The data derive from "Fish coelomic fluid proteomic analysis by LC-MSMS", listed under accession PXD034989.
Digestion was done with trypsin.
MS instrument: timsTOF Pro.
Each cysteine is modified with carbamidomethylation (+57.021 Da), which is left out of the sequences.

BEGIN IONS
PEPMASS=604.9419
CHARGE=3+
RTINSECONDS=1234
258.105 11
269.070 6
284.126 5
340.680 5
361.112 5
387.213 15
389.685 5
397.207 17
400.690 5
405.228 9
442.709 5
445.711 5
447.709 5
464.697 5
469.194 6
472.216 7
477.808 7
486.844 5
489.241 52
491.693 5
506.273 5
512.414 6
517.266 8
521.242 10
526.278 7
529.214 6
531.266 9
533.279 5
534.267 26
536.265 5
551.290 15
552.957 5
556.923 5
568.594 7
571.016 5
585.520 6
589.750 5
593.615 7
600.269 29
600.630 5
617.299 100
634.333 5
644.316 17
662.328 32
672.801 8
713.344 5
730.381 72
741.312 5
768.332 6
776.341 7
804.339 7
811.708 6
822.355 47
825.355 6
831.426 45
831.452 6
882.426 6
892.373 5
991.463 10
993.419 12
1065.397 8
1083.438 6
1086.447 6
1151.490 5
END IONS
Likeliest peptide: HPGIEQCCTLQGQER [99%]
Formula: C72H117N25O26S2
Mass error: -0.2 ppm
Backbone bonds with an ion: 8 of 14
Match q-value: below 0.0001
Neutral mass: 1811.804 Da
Order taken from the database: H1-I4, G12-R15
Ions assigned: 489.241 = y4, 617.299 = y5, 730.381 = y6, 831.426 = y7, 991.463 = y8, 1151.490 = y9, 405.228 = b4, 534.267 = b5, 662.328 = b6, 822.355 = b7, 491.693 = b8(2+), 1083.438 = b9, 472.216 = y4-NH3, 600.269 = y5-NH3, 387.213 = b4-H2O, 644.316 = b6-H2O, 804.339 = b7-H2O, 589.750 = b10-H2O(2+), 506.273 = a5, 634.333 = a6, 397.207 = int. PGIE